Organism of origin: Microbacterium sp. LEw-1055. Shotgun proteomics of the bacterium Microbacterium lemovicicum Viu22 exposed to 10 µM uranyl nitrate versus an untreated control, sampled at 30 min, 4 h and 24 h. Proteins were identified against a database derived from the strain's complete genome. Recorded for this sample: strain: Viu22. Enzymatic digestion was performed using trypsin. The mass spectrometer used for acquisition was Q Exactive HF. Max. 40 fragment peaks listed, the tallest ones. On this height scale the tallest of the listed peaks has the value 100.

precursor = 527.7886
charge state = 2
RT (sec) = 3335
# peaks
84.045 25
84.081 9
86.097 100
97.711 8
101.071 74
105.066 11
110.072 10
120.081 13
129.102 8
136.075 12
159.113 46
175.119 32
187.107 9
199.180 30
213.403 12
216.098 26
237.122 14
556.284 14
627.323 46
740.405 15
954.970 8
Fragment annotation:
175.119 → y1
556.284 → y4
627.323 → y5
740.405 → y6
187.107 → b2
159.113 → a2
216.098 → internal-SQ
84.045 → immonium Q-NH3
86.097 → immonium L/I
101.071 → immonium Q
120.081 → immonium F
136.075 → immonium Y
Suggested sequence: VSQLAFAYR [99%]
Monoisotopic mass: 1053.5607 Da | Error: +1.8 ppm | Cleavages seen: 5 of 8 | Stretches of unproven order: V1-S2, F6-Y8